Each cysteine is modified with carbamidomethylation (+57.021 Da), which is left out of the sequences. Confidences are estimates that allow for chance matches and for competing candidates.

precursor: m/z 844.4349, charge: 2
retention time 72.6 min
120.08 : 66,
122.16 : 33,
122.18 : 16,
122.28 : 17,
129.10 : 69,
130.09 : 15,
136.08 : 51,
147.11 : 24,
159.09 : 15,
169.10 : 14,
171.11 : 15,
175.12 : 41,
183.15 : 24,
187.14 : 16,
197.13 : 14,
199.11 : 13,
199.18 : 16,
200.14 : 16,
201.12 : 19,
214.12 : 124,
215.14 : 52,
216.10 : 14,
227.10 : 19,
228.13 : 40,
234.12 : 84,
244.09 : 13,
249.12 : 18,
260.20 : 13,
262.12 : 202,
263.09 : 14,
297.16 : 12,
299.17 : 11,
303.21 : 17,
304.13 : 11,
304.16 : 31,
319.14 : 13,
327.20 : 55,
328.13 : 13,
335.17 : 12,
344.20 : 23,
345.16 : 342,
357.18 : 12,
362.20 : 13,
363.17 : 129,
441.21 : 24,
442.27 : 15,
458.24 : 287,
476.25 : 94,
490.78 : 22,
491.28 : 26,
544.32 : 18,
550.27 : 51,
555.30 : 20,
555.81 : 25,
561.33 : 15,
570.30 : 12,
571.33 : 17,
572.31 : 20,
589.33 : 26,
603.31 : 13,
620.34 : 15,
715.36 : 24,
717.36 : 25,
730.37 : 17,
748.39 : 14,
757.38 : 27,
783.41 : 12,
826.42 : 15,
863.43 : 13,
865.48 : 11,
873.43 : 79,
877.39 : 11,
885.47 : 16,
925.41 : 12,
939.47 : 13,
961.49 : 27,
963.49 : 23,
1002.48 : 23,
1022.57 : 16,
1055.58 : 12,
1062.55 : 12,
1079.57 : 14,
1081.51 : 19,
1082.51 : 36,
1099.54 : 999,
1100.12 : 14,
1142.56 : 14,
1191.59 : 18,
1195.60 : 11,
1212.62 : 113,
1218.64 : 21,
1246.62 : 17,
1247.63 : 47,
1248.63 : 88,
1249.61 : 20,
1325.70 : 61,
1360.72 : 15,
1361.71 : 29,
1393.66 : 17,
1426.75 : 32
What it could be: {"NFTLIPEGVNGIEER": "almost certain"}
PTMs: none | Precursor error: -1.5 ppm | Intensity explained: 68% | Cleavages seen: 9 of 14 | Source protein: Dihydropyrimidinase-related protein 1 (CRMP1, Q14194) | Residues: 347-361 | Species: Homo sapiens | Measured neutral mass: 1686.855 Da | Termini: one end was not made by the enzyme | Order taken from the database: N1-F2, G8-N10, G11-E13
Interpreted peaks:
ion	m/z
imm. F	120.08
int GI	171.11
y1	175.12
int PE-CO	199.11
int VN	214.12
int PE	227.10
a2	234.12
int FT	249.12
b2	262.12
y2	304.16
a3	335.17
int FTL-H2O	344.20
b3-H2O	345.16
int FTL	362.20
b3	363.17
b4-H2O	458.24
b4	476.25
y10 2+	550.27
a5	561.33
b5-H2O	571.33
b5-NH3	572.31
b5	589.33
y5	603.31
y8	873.43
y9	1002.48
y10-H2O	1081.51
y10-NH3	1082.51
y10	1099.54
y11-NH3	1195.60
y11	1212.62
y12	1325.70
y13	1426.75

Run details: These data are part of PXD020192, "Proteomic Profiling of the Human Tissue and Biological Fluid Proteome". Sample source (organism): Homo sapiens. The sample: material: frontal cortex; clinical group: normal. The enzyme used for digestion was trypsin. MS instrument: Q Exactive HF | fragmentation: HCD.